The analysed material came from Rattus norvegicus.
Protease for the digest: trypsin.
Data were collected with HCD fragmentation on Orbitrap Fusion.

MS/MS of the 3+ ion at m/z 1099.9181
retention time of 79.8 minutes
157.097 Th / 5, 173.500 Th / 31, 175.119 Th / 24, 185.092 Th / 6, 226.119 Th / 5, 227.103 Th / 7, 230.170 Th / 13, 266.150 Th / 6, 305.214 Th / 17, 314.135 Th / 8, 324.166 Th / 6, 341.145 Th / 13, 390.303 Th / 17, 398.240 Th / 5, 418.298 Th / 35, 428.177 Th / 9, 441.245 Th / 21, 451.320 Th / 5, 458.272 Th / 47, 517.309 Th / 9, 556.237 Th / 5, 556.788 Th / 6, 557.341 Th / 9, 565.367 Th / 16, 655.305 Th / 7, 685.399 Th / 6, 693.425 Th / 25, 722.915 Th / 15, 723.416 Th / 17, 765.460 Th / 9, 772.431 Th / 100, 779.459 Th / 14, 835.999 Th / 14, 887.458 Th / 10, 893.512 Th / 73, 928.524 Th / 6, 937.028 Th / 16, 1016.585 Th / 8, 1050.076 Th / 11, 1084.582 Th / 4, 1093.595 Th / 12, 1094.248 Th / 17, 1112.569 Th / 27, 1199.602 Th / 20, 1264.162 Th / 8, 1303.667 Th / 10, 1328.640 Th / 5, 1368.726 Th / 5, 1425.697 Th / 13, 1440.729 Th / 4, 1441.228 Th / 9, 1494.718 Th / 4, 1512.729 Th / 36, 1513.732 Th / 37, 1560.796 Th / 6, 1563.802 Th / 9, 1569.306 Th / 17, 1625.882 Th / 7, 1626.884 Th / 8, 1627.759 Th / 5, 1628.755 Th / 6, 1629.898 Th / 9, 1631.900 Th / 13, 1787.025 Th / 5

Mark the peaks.
y1 +R (175.119); y4 +PSV (458.272); y5 +V (557.341); y6 +Q (685.399); y7 +S (772.431); y8 +D (887.458); y10 +PQ (1112.569); y10^2 (556.788); y11 +S (1199.602); y12 +E (1328.640); y13 +P (1425.697); y14 +S (1512.729); y15 +D (1627.759); y26^2 (1440.729); b1 +[+304.2071]-L (418.298); b2 +F (565.367); b3 +Q (693.425); b6^2 +PSR (517.309); b10^2 (722.915); b11^2 +L (779.459); b12^2 +L (835.999); b13^2 +D (893.512); b14^2 +S (937.028); b16^2 +PE (1050.076); b17^2 +S (1093.595); y4-17 (441.245); y14-18 (1494.718); b6-17 (1016.585); b14-17^2 (928.524); b17-18^2 (1084.582); a1 (390.303); prec-17^3 (1094.248); internal PS-28 (157.097); internal PS (185.092); internal QP (226.119); internal PE (227.103); internal SPE (314.135); internal PQD (341.145); internal SPQD (428.177); internal PQDSQ (556.237); internal PQDSQV (655.305); intact tag (305.214); b10^2 M+1 (723.416); y26^2 M+1 (1441.228); y14 M+1 (1513.732); y15 M+1 (1628.755)

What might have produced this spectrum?
[+304.2071]-LFQPSRPSLNLLDSPESPQDSQVPSVR
How sure: 99%
Runners-up: n/a

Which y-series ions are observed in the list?
y1, y4, y5, y6, y7, y8, y10, y11, y12, y13, y14, y15 and y26.

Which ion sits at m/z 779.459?
The peak at m/z 779.459 is b11^2: the first 11 residues (LFQPSRPSLNL), charge 2+.